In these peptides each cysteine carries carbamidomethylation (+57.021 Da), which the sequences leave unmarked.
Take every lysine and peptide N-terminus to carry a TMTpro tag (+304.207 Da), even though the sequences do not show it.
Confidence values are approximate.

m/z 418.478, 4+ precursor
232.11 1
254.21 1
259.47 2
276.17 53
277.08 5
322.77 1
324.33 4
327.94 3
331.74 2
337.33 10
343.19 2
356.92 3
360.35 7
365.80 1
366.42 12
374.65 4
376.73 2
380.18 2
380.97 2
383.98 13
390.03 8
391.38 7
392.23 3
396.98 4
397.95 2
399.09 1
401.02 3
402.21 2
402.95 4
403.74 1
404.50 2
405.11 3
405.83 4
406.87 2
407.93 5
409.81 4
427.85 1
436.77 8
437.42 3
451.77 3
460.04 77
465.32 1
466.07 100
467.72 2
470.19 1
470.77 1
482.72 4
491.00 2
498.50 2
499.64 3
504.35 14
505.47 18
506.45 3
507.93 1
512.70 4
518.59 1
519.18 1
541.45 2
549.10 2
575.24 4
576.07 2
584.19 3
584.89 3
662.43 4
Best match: GREPGAHSALDTR
Conf.: 99%
Chemical formula: C63[13C]7H116N22[15N]2O23
Theoretical neutral mass: 1669.8821 Da
Matched intensity: 46%
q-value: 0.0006
From protein: Secretogranin-1 (Chgb, P16014)
Residues the ladder does not order: G1-H7, L10-D11, T12-R13
Explained peaks:
232.11 1 ?
254.21 1 ?
259.47 2 ?
276.17 53 y2
277.08 5 ?
322.77 1 ?
324.33 4 ?
327.94 3 ?
331.74 2 ?
337.33 10 b7^3
343.19 2 ?
356.92 3 ?
360.35 7 ?
365.80 1 ?
366.42 12 b8^3
374.65 4 ?
376.73 2 ?
380.18 2 ?
380.97 2 ?
383.98 13 ?
390.03 8 ?
391.38 7 ?
392.23 3 ?
396.98 4 ?
397.95 2 ?
399.09 1 ?
401.02 3 ?
402.21 2 ?
402.95 4 ?
403.74 1 ?
404.50 2 ?
405.11 3 ?
405.83 4 ?
406.87 2 ?
407.93 5 ?
409.81 4 ?
427.85 1 ?
436.77 8 ?
437.42 3 ?
451.77 3 ?
460.04 77 ?
465.32 1 ?
466.07 100 b11^3
467.72 2 ?
470.19 1 ?
470.77 1 ?
482.72 4 ?
491.00 2 ?
498.50 2 ?
499.64 3 ?
504.35 14 y4
505.47 18 b7^2
506.45 3 ?
507.93 1 ?
512.70 4 ?
518.59 1 ?
519.18 1 ?
541.45 2 ?
549.10 2 ?
575.24 4 ?
576.07 2 ?
584.19 3 ?
584.89 3 ?
662.43 4 y6

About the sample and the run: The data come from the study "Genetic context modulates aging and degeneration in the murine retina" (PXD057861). The sample analysed here came from Mus musculus. Conditions of this sample: material: retina; mixed conditions: nine mouse strains at 4, 12 and 18 months, both sexes, plus pooled carrier channel. The proteins underwent trypsin digestion. Spectra from Orbitrap Eclipse, fragmentation method CID. MS2 resolution: low (0.5 m/z tolerance).